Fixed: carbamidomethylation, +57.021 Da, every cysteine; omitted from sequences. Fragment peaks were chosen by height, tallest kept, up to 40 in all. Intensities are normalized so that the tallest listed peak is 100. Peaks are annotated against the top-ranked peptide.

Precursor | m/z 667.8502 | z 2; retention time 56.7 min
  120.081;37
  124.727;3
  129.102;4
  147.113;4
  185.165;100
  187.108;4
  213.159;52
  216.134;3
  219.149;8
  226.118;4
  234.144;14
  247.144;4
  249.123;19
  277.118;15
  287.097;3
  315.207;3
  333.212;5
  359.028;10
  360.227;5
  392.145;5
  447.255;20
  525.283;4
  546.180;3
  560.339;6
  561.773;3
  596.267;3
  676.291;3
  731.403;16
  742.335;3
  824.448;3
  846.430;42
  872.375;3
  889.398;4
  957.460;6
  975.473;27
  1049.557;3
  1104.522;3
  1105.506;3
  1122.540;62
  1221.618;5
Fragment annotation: 185.165 (a2); 1122.540 (y10); 213.159 (b2); 846.430 (y8); 120.081 (immonium F); 975.473 (y9); 447.255 (y4); 249.123 (internal FE-CO); 731.403 (y7); 277.118 (internal FE); 234.144 (y2); 219.149 (internal VF-CO); 560.339 (y5); 957.460 (y9-H2O); 1221.618 (y11); 392.145 (internal FED); 360.227 (b3); 333.212 (y3); 187.108 (internal VS); 147.113 (y1); 247.144 (internal VF); 129.102 (y1-H2O); 1105.506 (y10-NH3); 1104.522 (y10-H2O); 287.097 (internal DGN); 216.134 (y2-H2O); 561.773 (y10++)
Best candidate: IVFEDGNINVSK - high, 99%
PTMs: none; Calculated mass: 1333.6878 Da; Mass error: -1.4 ppm; Matched intensity: 91%; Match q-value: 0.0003; Neutral mass: 1333.686 Da; Residues whose order the peaks leave open: G6-N7

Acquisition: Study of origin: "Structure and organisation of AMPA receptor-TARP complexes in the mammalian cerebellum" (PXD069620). Organism of origin: Sus scrofa domesticus. The protease used was trypsin. Mass spectrometer: Q Exactive Plus. Fragmentation method: HCD.